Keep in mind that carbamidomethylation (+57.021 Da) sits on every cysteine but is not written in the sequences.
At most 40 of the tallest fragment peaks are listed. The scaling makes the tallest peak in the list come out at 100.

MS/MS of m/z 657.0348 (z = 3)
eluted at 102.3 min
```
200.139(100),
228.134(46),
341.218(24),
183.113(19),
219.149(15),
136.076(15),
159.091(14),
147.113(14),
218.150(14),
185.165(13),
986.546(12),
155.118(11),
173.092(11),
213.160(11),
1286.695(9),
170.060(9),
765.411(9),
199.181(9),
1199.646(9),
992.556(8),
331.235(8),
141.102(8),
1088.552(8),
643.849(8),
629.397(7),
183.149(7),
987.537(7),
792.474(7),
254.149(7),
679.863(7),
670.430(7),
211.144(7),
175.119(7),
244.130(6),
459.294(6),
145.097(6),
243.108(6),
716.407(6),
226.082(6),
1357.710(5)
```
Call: NILVTAASGGVGHYAVQLAK (confident)
Calculated mass: 1968.0793 Da; Error: +1.7 ppm; Precursor neutral mass: 1968.083 Da; Order not fixed by the main ion series: N1-I2, T5-A6, G9-V11, G12-H13, A15-V16
Matched peaks: 136.076 [Imm-Y], 145.097 [int(TA-CO)], 147.113 [y1], 173.092 [int(TA)], 185.165 [int(LV-CO)], 200.139 [a2], 213.160 [int(LV)], 218.150 [y2], 228.134 [b2], 244.130 [int(TAA)], 331.235 [y3], 341.218 [b3], 459.294 [y4], 629.397 [y6], 643.849 [y13++], 765.411 [y16++], 792.474 [y7], 986.546 [y9], 1199.646 [y12], 1286.695 [y13], 1357.710 [y14]

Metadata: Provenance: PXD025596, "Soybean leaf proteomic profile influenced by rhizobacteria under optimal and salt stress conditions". The sample material stems from Glycine max. Conditions of this sample: material: leaf; setting: growth chamber, vermiculite; time: 28 days after planting. Cleavage enzyme: trypsin. The peptides were measured on Q Exactive HF.